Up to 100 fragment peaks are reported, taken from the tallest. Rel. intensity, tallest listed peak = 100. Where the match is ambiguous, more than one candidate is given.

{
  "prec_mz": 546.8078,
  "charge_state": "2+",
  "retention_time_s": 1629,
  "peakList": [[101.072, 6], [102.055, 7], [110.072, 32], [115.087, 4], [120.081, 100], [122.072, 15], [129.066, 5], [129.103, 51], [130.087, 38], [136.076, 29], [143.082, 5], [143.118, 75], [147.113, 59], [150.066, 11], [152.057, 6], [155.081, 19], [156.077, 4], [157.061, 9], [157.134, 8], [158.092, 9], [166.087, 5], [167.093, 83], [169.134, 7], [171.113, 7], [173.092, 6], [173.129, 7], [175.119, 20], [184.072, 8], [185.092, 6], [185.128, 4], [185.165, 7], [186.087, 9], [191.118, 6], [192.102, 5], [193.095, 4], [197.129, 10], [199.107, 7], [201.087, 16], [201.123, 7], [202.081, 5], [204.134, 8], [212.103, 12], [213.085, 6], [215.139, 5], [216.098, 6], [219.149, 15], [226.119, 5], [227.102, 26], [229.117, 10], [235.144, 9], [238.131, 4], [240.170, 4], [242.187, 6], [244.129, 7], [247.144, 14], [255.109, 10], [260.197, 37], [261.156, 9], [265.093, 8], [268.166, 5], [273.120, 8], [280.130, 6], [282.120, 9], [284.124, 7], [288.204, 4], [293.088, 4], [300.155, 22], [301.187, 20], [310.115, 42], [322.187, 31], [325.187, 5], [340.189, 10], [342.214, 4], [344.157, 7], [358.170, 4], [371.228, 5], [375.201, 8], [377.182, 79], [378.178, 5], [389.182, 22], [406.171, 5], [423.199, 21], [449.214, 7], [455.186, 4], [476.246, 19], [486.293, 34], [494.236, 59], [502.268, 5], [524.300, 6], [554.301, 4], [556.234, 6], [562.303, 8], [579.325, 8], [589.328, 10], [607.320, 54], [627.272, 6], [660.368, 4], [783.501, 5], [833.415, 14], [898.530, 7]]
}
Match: (+57.02)-HDLALPEIK
P(correct): 0.65
Alternative assignments: H(+57.02)DLALPEIK 0.20
Same sequence; the site is what is uncertain.
Neutral mass: 1091.601 Da
Annotation for the leading candidate:
y_1 147.113
y_2 260.197
y_4 486.293
y_7 783.501
y_8 898.530
b_2 310.115
b_3 423.199
b_4 494.236
b_5 607.320
b_7 833.415
y_1-H2O 129.103
y_1-NH3 130.087
y_2-H2O 242.187
y_3-H2O 371.228
a_1 167.093
a_2 282.120
a_5 579.325
int DLA 300.155
int LPE 340.189
imm(E) 102.055
imm(H) 110.072

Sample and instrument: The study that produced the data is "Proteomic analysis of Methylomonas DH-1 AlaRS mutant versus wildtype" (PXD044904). Species of origin: Methylomonas sp. Recorded for this sample: strain: DH-1; material: cells; medium: nitrate mineral salts medium with 20% methane. Digestion was done with trypsin. Which instrument and fragmentation? Q Exactive Plus and HCD.